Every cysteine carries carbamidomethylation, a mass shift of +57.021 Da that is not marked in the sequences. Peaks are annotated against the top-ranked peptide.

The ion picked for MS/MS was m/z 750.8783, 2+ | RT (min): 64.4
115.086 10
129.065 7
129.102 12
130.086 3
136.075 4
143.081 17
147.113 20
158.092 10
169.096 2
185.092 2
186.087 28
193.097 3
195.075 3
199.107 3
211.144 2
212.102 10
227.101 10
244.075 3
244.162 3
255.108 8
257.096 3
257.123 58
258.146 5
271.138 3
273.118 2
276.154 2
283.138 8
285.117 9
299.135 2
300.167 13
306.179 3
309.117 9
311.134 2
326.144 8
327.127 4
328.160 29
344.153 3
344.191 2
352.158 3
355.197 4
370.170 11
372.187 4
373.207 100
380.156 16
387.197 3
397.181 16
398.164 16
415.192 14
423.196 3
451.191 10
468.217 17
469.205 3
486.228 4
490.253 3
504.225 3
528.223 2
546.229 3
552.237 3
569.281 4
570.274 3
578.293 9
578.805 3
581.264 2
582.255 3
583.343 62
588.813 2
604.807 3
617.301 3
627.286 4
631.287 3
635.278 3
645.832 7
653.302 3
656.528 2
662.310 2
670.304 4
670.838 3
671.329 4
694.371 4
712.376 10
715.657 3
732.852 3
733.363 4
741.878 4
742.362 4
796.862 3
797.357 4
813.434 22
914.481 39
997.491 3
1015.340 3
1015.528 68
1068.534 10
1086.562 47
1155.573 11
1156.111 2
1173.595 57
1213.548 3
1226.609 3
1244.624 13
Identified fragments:
115.086: a2
129.102: y1-H2O
130.086: y1-NH3
143.081: b2
147.113: y1
158.092: int(AN-CO)
186.087: int(AN)
199.107: int(EP-CO)
211.144: int(PL)
227.101: int(EP)
255.108: int(NAS-H2O)
257.123: b3
258.146: y2-H2O
273.118: int(NAS)
276.154: y2
300.167: a4
311.134: b4-NH3
328.160: b4
344.153: int(ANAS)
355.197: y3-H2O
373.207: y3
387.197: a5
397.181: b5-H2O
398.164: b5-NH3
415.192: b5
468.217: b6-H2O
469.205: b6-NH3
486.228: b6
578.293: y11-H2O²⁺
583.343: y5
670.838: y13-H2O²⁺
671.329: y13-NH3²⁺
694.371: y6-H2O
741.878: precursor-H2O²⁺
742.362: precursor-NH3²⁺
813.434: y7
914.481: y8
1015.528: y9
1086.562: y10
1173.595: y11
1244.624: y12
Suggested sequence: AANASATTTEPLPEK
ID confidence: confident
Competing matches: none close
PTMs: none
Formula: C63H105N17O25
Calculated mass: 1499.7468 Da
Intensity explained: 74%
Protein: Tumor protein D52 (TPD52, P55327)
Protein positions: 205-219
Stretches of unproven order: T9-E10, P11-L12

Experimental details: Sample: Homo sapiens. Experimental condition: material: colorectal tissue, microdissected cells (FFPE); clinical group: normal mucosa. For these spectra the fragmentation method was HCD.